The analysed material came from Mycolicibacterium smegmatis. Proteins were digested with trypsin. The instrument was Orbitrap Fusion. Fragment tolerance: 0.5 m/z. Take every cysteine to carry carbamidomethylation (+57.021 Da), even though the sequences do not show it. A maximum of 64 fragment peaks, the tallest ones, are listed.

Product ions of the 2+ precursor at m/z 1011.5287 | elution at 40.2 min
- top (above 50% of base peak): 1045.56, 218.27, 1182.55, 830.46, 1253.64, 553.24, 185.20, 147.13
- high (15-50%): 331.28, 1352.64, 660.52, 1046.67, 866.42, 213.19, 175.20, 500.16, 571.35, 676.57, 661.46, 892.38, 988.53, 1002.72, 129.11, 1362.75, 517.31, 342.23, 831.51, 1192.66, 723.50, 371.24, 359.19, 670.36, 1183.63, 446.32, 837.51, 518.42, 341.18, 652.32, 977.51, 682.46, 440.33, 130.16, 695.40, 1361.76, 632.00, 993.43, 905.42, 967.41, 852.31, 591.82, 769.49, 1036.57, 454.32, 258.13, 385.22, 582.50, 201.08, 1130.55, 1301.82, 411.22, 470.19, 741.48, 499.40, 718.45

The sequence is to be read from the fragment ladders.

Since the precursor at m/z 1011.5287 has charge 2+, its neutral mass is 2021.043 Da.

From the C-terminus, the y series, with water plus one proton (19.018) as its origin:
y1 147.13: +128.11 = K/Q
y2 218.27: +71.14 = A
y3 331.28: +113.01 = L/I
y4 446.32: +115.04 = D
y5 517.31: +70.99 = A
y? 830.46: +313.15 = residues not identified by this step
y? 988.53: +158.07 = a gap (could be A + S, or G + T, in either order)
y? 1045.56: +57.03 = G
y? 1182.55: +136.99 = H
y? 1253.64: +71.09 = A
y? 1352.64: +99.00 = V
Last y -> MH+ (whole peptide): 669.41 = residues not identified by this step

b ladder, starting at 1.007 for a proton, read from the N-terminus:
b2 213.19: +212.18 = a gap (could be D + P, or L/I + V, in either order)
b3 342.23: +129.04 = E
b4 470.19: +127.96 = K/Q
b5 571.35: +101.16 = T
b6 670.36: +99.01 = V
b7 769.49: +99.13 = V
b9 977.51: +208.02 = a gap (could be A + H, in either order)
b? 1192.66: +215.15 = a gap (could be K/Q + S, or N + T, in either order)

Sequence with mass gaps: <gap 212.18>E(K/Q)TVVAHG<gap 158.07><gap 313.15>ADLA(K/Q). L is written for L/I.

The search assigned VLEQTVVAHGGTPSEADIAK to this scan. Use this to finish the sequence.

The gap of 212.18 is VL, calculated 212.152.
The gap of 158.07 is GT, calculated 158.069.
The gap of 313.15 is PSE, calculated 313.127.
Peptide mass: 2021.043 Da (calculated).

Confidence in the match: high
Fragment assignments: 129.11 (y1-H2O+), 147.13 (y1+), 185.20 (a2+), 201.08 (y2-NH3+), 213.19 (b2+), 218.27 (y2+), 331.28 (y3+), 342.23 (b3+), 446.32 (y4+), 470.19 (b4+), 499.40 (y5-H2O+), 517.31 (y5+), 553.24 (b5-H2O+), 571.35 (b5+), 591.82 (y12++), 652.32 (b6-H2O+), 670.36 (b6+), 741.48 (a7+), 769.49 (b7+), 830.46 (y8+), 831.51 (y8+ isotope), 905.42 (y18++), 977.51 (b9+), 988.53 (y10+), 1002.72 (prec-H2O++), 1045.56 (y11+), 1046.67 (y11+ isotope), 1182.55 (y12+), 1183.63 (y12+ isotope), 1192.66 (b12+), 1253.64 (y13+), 1352.64 (y14+)